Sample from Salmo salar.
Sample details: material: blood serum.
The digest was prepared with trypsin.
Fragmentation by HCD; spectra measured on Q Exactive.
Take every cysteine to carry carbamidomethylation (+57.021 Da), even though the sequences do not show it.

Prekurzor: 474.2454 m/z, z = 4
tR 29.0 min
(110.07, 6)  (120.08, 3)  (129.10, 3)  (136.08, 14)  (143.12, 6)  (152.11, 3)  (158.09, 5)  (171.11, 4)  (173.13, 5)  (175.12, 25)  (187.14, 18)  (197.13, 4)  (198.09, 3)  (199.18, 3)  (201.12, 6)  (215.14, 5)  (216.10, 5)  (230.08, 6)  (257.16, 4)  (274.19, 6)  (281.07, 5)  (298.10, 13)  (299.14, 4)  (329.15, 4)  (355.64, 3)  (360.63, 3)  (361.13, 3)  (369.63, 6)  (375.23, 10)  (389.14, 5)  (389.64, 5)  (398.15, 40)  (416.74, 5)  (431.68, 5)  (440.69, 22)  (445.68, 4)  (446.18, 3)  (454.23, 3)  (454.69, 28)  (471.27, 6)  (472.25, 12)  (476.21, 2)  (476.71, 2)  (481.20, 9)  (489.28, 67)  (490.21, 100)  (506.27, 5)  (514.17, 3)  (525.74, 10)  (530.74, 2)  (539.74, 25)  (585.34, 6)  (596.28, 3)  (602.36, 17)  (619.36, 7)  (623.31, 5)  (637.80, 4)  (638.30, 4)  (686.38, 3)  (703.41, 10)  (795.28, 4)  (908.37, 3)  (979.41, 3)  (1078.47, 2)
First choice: CHTDSHGIAVITINTVR (confidence 99%)
PTMs: only the fixed ones
Mass error: -0.1 ppm
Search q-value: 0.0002
Measured neutral mass: 1892.952 Da
Order not fixed by the main ion series: C1-H2, T3-D4, S5-H6
Fragment annotation:
110.07 immonium H
143.12 int GI-28
158.09 y1-17
171.11 int GI
173.13 int TV-28
175.12 y1
187.14 int IT-28
197.13 int IT-18
198.09 int NT-18
201.12 int TV
215.14 int IT
216.10 int NT
257.16 y2-17
274.19 y2
298.10 b2
360.63 b6-18^2
369.63 b6^2
375.23 y3
389.14 b7-18^2
398.15 b7^2
445.68 b8-18^2
454.69 b8^2
471.27 y4-18
472.25 y4-17
481.20 b9-18^2
489.28 y4
490.21 b9^2
514.17 b4
530.74 b10-18^2
539.74 b10^2
585.34 y5-17
596.28 b11^2
602.36 y5
637.80 b12-18^2
686.38 y6-17
703.41 y6
795.28 b7
908.37 b8
979.41 b9
1078.47 b10